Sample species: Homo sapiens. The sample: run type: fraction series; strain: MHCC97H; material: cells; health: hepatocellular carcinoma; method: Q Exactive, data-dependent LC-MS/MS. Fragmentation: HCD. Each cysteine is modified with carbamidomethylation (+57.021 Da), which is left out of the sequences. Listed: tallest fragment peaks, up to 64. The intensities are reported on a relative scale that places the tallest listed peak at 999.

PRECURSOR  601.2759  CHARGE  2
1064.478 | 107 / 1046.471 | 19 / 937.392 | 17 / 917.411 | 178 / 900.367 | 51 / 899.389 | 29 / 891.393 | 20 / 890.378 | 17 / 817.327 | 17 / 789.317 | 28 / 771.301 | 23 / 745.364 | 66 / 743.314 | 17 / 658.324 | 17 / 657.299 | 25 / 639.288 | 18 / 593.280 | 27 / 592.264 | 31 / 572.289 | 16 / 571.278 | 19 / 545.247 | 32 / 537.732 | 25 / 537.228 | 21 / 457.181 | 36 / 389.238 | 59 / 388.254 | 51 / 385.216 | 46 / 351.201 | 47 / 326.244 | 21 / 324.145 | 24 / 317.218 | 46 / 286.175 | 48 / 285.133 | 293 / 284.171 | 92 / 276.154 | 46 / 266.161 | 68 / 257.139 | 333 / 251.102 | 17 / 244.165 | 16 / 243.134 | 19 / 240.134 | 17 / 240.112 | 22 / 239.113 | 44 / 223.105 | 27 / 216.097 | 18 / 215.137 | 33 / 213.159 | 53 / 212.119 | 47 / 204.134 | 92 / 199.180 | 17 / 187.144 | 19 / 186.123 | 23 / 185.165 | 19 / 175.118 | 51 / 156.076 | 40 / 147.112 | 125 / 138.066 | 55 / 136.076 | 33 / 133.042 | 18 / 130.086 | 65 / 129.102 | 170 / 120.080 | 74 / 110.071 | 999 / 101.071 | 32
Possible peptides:
#1 HFGDSLCTHK: high, 99%
Mods: only the fixed ones
Molecular formula: C51H76N16O16S
Calculated mass: 1200.5346 Da
Error: +2.2 ppm
Intensity explained: 70%
Backbone bonds with an ion: 7 of 9
Protein match: Mitochondrial-processing peptidase subunit beta (PMPCB, O75439)
Residues: 259-268
Measured neutral mass: 1200.537 Da
Stretches of unproven order: G3-D4, S5-L6
Identified fragments: imm H 110.071; imm F 120.080; y1-H2O 129.102; y1-NH3 130.086; imm C(cam) 133.042; y1 147.112; TH internal 239.113; a2 257.139; y2-H2O 266.161; y2 284.171; b2 285.133; b3-H2O 324.145; y3 385.216; b4 457.181; y4 545.247; precursor-H2O(2+) 592.264; b6-H2O 639.288; b6 657.299; y6 745.364; b7 817.327; b8-H2O 900.367; y8 917.411; y9-H2O 1046.471; y9 1064.478